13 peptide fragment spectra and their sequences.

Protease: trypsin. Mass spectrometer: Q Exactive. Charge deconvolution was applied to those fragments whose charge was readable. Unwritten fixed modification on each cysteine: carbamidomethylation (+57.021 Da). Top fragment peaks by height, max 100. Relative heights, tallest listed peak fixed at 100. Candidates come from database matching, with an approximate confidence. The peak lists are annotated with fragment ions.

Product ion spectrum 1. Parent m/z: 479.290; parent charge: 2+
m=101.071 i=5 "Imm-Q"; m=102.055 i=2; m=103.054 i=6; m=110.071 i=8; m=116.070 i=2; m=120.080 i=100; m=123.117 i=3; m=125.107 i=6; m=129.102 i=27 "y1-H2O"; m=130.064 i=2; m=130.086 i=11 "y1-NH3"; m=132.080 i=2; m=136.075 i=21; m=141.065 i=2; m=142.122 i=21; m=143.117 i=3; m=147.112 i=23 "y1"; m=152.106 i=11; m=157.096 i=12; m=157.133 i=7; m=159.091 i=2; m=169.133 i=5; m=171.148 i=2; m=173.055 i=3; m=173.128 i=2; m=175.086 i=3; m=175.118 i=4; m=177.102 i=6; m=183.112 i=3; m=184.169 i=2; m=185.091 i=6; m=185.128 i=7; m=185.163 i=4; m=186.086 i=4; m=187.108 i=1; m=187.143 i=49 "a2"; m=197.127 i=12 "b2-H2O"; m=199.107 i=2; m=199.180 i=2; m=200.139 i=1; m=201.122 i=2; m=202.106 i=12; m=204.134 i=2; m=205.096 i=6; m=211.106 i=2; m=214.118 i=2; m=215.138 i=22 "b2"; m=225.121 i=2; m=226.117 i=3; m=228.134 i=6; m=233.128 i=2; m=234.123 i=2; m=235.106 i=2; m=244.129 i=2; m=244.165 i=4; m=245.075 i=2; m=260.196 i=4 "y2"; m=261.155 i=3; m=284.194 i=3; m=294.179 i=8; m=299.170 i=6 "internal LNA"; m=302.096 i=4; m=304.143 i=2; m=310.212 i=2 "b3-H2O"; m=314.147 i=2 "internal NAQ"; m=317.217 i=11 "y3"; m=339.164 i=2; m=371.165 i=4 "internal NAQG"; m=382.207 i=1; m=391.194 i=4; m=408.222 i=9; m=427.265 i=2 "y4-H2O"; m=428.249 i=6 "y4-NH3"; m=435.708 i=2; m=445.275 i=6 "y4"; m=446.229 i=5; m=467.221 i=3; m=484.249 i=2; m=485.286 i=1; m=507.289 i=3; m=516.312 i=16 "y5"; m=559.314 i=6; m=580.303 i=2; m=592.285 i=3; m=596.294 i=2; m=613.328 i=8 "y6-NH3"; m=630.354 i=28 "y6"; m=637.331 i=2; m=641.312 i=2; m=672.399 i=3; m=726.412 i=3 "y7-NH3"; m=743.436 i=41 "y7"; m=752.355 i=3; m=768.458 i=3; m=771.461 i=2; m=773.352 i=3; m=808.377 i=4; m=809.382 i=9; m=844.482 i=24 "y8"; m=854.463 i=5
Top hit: LTLNAQGLK [0.85] / LTLNAQGIK [0.15]
The sequence fits with Ile and with Leu.
Explained intensity: 42%

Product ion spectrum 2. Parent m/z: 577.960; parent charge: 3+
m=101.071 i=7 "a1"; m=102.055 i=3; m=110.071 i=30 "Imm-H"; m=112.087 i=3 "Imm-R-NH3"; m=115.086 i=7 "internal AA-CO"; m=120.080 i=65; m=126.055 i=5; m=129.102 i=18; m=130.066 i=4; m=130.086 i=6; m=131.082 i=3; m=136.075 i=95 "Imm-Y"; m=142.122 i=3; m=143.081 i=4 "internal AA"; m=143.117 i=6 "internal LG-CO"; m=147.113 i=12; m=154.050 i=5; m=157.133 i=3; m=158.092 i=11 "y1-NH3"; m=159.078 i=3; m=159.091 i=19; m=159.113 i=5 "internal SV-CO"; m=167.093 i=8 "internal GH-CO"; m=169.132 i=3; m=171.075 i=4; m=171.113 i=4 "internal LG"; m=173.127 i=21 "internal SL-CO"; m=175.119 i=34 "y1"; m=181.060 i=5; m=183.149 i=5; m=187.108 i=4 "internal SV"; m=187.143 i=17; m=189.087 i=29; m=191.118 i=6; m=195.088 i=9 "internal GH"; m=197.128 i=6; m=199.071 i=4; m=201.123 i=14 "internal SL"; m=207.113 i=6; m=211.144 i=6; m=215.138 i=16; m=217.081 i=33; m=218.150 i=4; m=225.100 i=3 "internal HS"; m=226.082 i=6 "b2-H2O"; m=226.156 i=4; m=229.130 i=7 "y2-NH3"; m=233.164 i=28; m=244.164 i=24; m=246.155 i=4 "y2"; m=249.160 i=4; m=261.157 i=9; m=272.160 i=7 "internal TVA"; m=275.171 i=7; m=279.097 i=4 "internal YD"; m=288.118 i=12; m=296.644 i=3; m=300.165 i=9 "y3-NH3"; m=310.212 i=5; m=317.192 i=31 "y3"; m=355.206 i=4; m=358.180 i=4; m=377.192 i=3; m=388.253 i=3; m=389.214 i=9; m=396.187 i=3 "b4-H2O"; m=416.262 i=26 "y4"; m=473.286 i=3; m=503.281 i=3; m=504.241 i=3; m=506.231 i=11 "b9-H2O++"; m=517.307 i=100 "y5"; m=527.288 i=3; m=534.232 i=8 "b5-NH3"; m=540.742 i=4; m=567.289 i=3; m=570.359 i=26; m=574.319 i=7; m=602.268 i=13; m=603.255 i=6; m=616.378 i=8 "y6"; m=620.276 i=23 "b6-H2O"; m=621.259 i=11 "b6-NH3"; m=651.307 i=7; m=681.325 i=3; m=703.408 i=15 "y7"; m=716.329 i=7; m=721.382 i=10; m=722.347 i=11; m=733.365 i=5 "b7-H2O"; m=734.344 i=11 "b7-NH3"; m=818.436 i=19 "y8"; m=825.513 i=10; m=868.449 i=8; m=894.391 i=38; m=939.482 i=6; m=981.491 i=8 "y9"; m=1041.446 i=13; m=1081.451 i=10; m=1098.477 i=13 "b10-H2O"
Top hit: QDLGHSLYDSVTVAAR [0.99]
Explained intensity: 49%

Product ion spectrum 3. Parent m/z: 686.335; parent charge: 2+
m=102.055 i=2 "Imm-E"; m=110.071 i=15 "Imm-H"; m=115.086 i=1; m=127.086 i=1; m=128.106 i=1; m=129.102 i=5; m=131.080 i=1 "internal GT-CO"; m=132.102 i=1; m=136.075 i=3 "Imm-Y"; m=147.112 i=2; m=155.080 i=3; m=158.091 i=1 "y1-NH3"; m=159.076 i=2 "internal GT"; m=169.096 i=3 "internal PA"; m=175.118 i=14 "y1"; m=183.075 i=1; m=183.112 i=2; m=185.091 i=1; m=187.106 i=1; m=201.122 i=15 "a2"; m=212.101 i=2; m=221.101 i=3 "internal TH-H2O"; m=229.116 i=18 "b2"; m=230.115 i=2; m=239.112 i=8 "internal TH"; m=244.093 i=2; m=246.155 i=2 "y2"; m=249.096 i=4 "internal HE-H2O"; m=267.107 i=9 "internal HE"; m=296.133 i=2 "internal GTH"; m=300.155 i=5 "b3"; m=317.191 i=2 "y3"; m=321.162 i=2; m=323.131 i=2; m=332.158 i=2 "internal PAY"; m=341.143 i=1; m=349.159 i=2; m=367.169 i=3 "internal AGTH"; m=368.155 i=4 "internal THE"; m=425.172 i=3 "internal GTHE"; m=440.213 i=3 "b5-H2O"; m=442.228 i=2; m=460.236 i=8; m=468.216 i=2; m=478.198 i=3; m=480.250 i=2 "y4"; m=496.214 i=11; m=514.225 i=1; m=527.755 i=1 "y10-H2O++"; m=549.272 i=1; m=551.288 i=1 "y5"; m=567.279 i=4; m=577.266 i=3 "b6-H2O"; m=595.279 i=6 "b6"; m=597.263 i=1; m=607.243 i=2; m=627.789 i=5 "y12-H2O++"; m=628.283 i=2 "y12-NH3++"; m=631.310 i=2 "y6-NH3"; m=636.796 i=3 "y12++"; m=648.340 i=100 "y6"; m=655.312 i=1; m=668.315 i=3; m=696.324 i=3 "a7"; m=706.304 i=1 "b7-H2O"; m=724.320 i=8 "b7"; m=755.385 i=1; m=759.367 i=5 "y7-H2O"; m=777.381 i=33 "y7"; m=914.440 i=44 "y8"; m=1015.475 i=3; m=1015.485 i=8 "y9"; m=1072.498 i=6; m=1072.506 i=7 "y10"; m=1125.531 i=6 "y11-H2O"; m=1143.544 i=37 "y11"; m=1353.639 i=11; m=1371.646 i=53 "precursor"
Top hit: VEAGTHEPAYAAR [0.99]
Explained intensity: 83%

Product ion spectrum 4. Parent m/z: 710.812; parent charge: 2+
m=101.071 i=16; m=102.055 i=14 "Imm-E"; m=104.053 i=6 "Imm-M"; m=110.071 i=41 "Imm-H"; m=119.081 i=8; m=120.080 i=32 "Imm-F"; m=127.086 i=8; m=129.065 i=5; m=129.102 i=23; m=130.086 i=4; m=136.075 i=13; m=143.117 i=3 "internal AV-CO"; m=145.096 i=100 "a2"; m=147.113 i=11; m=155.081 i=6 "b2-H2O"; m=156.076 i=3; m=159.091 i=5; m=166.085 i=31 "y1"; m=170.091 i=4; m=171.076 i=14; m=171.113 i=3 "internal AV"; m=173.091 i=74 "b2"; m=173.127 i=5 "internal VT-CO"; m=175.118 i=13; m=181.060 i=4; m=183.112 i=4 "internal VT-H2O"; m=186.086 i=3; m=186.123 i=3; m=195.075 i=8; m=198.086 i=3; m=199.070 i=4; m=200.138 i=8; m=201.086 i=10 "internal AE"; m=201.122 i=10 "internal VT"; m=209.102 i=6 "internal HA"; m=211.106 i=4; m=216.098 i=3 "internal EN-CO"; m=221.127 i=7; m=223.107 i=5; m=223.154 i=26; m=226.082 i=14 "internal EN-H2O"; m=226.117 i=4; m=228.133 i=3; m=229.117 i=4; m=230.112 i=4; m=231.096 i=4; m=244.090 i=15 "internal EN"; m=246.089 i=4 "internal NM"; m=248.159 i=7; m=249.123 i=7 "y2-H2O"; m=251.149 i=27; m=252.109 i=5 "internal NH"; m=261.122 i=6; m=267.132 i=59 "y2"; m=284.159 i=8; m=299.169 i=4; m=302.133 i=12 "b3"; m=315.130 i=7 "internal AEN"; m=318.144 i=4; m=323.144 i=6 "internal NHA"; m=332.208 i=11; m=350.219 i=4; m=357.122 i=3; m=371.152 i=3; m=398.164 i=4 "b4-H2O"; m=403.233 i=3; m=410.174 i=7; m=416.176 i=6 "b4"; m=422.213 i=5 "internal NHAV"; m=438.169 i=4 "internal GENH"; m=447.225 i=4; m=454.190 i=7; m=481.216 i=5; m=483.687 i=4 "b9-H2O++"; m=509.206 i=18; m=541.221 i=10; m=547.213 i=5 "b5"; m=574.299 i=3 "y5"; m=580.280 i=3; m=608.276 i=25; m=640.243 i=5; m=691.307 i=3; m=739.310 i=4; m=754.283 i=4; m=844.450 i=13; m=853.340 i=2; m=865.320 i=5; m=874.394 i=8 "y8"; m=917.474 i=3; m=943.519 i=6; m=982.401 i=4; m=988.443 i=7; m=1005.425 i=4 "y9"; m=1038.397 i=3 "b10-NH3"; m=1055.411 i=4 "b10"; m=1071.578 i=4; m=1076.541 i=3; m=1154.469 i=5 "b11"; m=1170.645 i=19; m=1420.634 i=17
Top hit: TAENMGENHAVTF [0.99]
Explained intensity: 53%

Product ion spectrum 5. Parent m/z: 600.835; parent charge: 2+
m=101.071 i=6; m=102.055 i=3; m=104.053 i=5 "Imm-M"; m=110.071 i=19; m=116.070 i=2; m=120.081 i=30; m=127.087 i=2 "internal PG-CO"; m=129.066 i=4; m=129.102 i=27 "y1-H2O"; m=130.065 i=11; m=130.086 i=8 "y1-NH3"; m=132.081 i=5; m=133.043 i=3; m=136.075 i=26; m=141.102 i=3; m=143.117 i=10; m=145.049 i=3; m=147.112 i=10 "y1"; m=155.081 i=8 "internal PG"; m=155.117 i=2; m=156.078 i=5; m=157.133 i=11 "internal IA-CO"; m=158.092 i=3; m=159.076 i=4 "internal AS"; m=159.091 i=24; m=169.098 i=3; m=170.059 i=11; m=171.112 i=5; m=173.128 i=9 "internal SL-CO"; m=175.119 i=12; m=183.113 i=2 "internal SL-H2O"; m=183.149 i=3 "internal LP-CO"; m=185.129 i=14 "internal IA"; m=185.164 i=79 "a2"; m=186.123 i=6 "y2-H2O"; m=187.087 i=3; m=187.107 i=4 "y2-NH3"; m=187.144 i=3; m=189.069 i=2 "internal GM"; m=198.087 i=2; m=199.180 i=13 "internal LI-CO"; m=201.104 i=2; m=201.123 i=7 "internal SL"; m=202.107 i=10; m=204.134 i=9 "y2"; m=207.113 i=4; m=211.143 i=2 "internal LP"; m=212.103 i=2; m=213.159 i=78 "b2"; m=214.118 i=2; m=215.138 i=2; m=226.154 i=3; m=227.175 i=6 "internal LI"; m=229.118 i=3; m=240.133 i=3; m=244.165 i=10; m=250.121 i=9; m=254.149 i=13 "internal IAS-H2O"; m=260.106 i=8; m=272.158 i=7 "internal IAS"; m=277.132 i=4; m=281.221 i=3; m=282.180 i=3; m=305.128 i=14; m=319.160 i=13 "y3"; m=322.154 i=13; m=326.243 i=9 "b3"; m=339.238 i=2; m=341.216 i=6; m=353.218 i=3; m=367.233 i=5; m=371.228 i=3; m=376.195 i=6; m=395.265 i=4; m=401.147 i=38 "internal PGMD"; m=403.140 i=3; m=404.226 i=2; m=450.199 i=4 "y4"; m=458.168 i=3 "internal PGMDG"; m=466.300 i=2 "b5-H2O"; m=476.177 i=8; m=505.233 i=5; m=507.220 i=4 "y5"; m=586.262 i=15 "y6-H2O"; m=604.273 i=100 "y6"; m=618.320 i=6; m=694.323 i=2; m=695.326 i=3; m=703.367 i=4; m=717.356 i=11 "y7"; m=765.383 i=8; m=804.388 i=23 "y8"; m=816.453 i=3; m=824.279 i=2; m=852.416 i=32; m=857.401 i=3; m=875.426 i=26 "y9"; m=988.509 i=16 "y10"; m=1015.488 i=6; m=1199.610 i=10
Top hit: VLIASLPGMDGK [0.99]
Explained intensity: 59%

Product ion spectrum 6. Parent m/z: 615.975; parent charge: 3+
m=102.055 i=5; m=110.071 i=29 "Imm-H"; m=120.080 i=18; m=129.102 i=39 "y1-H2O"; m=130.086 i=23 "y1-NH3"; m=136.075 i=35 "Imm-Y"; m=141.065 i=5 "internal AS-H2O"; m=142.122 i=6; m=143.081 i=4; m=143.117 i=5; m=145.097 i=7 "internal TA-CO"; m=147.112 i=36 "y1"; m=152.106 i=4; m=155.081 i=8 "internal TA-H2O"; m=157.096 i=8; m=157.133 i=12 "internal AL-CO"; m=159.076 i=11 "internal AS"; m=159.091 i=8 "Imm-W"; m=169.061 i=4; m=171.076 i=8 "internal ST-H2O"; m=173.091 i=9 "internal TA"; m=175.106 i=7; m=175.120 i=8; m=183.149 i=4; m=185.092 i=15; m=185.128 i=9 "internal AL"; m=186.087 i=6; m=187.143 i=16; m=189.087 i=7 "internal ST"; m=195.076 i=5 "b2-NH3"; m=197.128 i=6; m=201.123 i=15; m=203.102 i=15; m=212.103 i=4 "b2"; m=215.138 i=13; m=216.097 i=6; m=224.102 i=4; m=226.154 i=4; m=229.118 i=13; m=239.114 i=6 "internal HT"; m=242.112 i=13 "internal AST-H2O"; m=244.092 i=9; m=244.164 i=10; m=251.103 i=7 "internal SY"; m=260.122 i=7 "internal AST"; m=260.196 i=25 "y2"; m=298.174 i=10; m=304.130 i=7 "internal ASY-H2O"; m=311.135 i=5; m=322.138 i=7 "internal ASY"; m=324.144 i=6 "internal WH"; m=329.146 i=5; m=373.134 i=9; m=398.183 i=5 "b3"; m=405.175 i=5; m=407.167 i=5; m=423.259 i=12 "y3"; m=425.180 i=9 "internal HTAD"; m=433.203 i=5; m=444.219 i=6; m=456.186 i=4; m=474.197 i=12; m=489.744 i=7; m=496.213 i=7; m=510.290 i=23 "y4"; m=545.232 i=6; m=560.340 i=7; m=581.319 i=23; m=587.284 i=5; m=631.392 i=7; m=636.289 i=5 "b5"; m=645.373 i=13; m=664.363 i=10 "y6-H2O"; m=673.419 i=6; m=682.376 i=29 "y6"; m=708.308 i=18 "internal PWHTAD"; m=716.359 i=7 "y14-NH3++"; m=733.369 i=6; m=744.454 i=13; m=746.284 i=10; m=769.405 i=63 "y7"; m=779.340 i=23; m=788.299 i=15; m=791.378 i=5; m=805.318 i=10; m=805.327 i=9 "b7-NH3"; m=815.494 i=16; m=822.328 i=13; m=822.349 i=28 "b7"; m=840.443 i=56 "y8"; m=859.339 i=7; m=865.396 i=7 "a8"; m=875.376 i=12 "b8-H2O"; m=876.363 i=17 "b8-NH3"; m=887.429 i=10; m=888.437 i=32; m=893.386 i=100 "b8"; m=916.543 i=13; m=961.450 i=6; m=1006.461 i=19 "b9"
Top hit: NPWHTADALASTASYLK [0.99]
Explained intensity: 59%

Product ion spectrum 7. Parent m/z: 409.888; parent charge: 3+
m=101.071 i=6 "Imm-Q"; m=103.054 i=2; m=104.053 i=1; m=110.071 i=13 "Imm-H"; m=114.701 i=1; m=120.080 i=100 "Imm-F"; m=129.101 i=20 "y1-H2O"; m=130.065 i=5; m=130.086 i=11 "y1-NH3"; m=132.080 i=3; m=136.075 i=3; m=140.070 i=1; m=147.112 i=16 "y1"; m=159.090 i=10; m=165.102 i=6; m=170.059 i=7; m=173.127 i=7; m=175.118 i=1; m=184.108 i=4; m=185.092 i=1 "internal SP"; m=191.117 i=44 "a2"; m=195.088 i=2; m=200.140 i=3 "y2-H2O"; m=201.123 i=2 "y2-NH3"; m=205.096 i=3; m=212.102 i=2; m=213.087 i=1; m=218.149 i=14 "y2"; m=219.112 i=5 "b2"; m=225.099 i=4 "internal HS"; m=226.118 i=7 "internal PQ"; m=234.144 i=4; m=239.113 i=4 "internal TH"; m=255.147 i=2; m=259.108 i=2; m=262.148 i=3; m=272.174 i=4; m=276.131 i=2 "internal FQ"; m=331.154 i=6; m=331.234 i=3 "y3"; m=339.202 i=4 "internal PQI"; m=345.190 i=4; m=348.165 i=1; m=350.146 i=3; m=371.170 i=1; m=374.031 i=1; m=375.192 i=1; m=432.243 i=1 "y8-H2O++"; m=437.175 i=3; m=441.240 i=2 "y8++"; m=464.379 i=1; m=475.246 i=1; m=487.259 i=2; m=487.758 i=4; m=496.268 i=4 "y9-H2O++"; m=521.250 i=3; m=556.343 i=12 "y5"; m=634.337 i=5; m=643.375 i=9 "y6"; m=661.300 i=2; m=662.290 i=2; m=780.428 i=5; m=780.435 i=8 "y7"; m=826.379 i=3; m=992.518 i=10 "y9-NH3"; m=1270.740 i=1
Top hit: AFQTHSPQIAK [0.99]
Explained intensity: 71%

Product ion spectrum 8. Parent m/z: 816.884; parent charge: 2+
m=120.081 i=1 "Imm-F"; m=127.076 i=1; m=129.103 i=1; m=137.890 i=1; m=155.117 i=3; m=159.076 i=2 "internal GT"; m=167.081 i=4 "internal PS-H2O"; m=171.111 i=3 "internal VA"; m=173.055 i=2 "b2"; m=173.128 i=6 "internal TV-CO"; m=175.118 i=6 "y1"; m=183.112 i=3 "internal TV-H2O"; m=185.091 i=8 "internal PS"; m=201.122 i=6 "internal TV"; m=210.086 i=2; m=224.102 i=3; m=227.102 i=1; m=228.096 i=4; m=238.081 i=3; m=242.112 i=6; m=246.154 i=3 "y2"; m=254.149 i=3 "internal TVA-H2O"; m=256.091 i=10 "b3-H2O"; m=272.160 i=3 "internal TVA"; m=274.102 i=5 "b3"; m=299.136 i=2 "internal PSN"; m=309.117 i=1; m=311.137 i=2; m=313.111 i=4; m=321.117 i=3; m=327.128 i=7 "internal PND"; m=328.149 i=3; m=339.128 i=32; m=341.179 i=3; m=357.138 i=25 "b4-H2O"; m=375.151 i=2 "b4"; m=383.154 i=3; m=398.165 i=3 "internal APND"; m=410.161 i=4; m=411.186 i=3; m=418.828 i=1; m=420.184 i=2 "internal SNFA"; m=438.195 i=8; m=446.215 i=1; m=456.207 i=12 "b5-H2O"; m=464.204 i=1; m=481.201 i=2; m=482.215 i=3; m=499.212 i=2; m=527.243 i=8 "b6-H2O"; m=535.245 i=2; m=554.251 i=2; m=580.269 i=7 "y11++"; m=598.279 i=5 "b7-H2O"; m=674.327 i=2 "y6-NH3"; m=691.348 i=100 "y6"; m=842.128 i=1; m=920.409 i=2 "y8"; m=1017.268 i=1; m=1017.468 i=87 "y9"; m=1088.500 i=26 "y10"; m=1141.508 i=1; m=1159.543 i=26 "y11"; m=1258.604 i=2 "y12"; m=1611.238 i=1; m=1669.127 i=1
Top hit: DGTTVAAPNDPSNFAR [0.99]
Explained intensity: 77%

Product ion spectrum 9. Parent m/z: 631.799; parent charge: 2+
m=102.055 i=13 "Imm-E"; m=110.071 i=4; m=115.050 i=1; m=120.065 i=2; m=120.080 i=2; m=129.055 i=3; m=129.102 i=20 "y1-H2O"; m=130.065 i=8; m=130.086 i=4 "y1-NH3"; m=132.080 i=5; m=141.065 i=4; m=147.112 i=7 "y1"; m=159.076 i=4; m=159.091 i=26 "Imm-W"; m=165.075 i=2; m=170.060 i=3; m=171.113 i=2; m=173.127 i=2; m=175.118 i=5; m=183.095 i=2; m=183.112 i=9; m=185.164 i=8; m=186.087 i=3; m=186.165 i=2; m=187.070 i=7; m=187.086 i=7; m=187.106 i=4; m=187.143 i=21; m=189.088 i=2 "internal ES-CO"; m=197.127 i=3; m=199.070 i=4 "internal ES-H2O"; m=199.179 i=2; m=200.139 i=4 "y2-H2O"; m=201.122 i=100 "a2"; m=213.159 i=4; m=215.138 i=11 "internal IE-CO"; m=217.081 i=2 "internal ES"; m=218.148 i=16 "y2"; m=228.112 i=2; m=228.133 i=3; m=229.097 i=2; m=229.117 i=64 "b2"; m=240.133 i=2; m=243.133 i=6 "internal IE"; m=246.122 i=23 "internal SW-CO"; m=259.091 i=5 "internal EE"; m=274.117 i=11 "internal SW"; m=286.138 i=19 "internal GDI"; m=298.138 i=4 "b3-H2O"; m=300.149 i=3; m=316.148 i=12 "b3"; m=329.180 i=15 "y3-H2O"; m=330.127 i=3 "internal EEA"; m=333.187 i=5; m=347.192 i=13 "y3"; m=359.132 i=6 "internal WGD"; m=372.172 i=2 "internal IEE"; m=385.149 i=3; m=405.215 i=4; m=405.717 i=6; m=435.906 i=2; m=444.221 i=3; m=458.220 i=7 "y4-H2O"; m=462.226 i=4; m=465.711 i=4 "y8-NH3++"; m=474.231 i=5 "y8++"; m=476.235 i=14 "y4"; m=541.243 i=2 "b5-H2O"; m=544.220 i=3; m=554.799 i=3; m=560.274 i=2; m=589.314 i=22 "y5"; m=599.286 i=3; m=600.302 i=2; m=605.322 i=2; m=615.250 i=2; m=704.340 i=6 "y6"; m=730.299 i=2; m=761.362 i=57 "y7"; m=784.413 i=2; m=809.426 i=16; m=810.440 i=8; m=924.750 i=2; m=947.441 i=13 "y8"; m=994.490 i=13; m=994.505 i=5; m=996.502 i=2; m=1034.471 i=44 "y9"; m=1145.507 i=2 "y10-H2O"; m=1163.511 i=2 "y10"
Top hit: VESWGDIEEAK [0.99]
Explained intensity: 72%

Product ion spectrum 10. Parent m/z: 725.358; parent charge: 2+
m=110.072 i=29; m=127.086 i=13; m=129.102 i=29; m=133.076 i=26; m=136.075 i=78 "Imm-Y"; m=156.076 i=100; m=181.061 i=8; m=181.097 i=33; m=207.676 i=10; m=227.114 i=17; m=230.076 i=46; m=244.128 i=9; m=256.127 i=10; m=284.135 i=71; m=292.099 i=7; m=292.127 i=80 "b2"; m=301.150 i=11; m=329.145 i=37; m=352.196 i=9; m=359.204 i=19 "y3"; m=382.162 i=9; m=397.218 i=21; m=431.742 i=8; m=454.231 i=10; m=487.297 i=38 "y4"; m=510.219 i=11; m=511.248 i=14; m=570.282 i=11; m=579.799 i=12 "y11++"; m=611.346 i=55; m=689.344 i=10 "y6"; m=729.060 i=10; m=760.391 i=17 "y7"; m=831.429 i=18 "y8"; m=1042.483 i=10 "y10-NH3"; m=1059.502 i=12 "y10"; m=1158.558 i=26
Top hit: YQVNNAASDKPSR [0.99]
Explained intensity: 32%

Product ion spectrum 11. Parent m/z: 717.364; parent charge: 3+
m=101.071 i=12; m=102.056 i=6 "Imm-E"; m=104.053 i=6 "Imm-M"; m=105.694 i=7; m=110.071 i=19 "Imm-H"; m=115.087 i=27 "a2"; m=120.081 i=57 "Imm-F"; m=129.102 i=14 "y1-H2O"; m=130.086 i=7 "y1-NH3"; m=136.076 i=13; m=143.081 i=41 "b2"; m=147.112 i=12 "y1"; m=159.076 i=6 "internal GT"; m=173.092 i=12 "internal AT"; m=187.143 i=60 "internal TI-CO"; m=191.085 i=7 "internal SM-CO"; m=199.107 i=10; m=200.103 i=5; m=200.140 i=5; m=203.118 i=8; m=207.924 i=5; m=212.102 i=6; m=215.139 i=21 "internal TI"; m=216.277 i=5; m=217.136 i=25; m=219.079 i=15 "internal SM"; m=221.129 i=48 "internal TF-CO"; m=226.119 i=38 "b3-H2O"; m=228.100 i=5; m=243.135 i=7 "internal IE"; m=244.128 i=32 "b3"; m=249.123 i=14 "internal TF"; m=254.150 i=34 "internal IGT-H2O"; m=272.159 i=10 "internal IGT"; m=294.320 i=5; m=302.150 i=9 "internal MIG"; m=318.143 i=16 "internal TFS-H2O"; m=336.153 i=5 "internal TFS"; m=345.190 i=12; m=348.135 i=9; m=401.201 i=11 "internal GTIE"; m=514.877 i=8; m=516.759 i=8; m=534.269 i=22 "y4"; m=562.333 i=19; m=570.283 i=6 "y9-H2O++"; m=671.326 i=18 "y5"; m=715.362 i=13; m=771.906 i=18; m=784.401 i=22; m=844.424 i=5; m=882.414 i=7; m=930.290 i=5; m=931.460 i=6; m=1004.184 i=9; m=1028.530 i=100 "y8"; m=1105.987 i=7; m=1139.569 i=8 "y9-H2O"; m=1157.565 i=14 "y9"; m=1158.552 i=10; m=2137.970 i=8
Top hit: AATFSMIGTIEPFLHCNLK [0.90]
Explained intensity: 72%

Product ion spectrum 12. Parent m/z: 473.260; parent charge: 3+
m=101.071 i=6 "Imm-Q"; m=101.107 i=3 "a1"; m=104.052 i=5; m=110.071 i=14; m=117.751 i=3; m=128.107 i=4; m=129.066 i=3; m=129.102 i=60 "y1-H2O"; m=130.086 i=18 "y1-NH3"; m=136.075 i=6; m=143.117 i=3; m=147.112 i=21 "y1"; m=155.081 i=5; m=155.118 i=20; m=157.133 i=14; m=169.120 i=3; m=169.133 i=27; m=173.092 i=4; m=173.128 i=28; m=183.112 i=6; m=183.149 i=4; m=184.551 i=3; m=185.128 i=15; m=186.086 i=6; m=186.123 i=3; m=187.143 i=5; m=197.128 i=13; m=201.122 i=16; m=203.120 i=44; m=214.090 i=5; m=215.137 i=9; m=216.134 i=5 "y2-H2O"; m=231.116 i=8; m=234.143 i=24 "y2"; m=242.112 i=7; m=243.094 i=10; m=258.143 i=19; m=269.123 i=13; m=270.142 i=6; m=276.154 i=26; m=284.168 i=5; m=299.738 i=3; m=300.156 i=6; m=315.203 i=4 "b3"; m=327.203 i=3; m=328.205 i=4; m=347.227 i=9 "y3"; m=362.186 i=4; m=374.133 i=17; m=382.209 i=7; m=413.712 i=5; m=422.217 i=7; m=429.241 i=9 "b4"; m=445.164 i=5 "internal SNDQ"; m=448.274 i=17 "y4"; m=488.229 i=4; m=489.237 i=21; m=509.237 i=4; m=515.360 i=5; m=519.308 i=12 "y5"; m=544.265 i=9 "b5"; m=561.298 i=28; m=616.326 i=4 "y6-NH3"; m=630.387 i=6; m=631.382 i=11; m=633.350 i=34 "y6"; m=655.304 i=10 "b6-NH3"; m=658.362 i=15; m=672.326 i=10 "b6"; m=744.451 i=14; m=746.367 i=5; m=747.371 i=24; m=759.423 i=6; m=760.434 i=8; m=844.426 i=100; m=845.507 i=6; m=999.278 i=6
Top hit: KVSNDQINATLSK [0.99]
Explained intensity: 28%

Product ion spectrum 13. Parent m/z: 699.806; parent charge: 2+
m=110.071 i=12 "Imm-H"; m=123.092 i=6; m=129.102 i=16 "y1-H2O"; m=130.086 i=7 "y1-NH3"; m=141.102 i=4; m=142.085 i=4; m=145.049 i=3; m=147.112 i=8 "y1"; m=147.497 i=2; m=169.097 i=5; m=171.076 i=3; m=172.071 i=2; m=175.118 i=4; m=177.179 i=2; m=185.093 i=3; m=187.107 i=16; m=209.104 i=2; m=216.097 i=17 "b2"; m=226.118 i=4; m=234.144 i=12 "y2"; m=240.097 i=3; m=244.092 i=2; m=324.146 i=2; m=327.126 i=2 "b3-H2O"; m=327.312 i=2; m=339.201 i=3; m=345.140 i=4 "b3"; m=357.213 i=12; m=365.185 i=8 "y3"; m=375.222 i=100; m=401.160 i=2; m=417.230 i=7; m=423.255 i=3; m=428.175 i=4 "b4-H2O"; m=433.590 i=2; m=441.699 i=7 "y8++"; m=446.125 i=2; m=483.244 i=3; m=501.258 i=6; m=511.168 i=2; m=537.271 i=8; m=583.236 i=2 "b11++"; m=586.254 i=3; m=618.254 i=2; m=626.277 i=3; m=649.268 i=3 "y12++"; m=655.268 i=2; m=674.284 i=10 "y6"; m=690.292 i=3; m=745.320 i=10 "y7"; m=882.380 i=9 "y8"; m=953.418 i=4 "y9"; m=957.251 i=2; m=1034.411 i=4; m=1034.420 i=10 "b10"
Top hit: TNETAHAGHDMSK [0.99]
Explained intensity: 37%